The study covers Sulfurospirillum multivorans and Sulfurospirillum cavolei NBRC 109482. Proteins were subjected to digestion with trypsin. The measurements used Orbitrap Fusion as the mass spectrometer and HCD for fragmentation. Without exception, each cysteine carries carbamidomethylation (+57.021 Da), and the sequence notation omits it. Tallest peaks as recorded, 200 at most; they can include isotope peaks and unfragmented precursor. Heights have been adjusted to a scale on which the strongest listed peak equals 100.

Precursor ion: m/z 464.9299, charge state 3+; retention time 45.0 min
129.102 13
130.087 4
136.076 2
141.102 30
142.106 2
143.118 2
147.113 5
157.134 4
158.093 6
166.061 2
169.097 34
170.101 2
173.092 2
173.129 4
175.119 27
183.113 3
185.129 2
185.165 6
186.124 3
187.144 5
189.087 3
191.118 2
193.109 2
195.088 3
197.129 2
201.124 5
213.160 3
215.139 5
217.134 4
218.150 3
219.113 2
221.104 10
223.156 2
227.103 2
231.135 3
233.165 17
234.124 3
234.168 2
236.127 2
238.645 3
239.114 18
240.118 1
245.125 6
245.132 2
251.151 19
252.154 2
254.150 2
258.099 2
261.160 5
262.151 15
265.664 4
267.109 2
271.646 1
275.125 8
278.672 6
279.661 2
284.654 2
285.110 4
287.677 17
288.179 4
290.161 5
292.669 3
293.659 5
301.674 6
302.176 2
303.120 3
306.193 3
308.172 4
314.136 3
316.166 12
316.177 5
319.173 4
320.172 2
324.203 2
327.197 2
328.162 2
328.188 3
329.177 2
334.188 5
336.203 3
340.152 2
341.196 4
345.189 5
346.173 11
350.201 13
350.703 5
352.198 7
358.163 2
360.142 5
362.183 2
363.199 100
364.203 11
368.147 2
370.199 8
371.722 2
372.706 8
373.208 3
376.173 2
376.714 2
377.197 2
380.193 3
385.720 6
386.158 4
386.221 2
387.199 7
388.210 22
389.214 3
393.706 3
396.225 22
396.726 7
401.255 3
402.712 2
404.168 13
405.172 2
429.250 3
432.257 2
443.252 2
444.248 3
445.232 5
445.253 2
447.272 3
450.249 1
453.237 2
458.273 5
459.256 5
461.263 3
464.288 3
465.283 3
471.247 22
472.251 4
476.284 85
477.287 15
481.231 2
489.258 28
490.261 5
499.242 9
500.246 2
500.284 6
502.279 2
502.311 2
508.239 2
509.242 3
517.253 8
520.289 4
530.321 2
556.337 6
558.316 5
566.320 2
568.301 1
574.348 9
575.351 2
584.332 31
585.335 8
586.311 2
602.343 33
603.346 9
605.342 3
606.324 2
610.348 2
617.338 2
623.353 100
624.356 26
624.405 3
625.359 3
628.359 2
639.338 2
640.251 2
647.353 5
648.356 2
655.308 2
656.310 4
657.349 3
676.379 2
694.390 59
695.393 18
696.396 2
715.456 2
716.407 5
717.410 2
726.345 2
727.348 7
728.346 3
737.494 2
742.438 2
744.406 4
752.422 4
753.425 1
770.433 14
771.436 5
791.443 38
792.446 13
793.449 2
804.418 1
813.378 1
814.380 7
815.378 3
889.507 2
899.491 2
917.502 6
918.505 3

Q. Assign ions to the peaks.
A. y1 (175.119), y2 (262.151), y3 (363.199), y4 (476.284), y4(2+) (238.645), y5 (623.353), y6 (694.390), y7 (791.443), y7(2+) (396.225), b2 (251.151), b3 (388.210), b4 (489.258), b4(2+) (245.132), b5 (602.343), b5(2+) (301.674), b6(2+) (350.201), b7 (770.433), b7(2+) (385.720), b8 (917.502), b8(2+) (459.256), b10(2+) (566.320), y1-NH3 (158.093), y2-NH3 (245.125), y3-H2O (345.189), y3-NH3 (346.173), y4-H2O (458.273), y5-H2O (605.342), y5-NH3 (606.324), y6-H2O (676.379), b3-H2O (370.199), b4-H2O (471.247), b4-H2O(2+) (236.127), b5-H2O (584.332), b5-H2O(2+) (292.669), b6-H2O(2+) (341.196), b7-H2O (752.422), b7-H2O(2+) (376.714), b8-H2O (899.491), b8-H2O(2+) (450.249), a2 (223.156), a4 (461.263), a5 (574.348), a7 (742.438), a8 (889.507), int PA-CO (141.102), int PA (169.097), int TL-CO (187.144), int TS (189.087), int AF-CO (191.118), int TL-H2O (197.129), int TL (215.139), int AF (219.113), int HT-H2O (221.104), int FI-CO (233.165), int HT (239.114), int FI (261.160), int HH (275.125), int PAF (316.166), int HTL-H2O (334.188), int HTL (352.198), int HHT-H2O (358.163), int HHT (376.173), int LPAF (429.250), int PA-CO 13C (142.106), int PA 13C (170.101), int FI-CO 13C (234.168), int HT 13C (240.118), b2 13C (252.154), b5(2+) 13C (302.176), b6(2+) 13C (350.703), y3 13C (364.203), b7(2+) 13C (386.221), b3 13C (389.214), y7(2+) 13C (396.726), b4-H2O 13C (472.251), y4 13C (477.287), b4 13C (490.261), a5 13C (575.351), b5-H2O 13C (585.335), b5 13C (603.346), y5 13C (624.356), y5 13C2 (625.359), y6 13C (695.393), y6 13C2 (696.396), b7-H2O 13C (753.425), b7 13C (771.436), y7 13C (792.446), y7 13C2 (793.449), b8 13C (918.505)

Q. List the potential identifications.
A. LHHTLPAFITSR (prob. 0.99)

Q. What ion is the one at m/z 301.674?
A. m/z 301.674 is due to b5(2+), that is, the first 5 residues (LHHTL), charge 2+.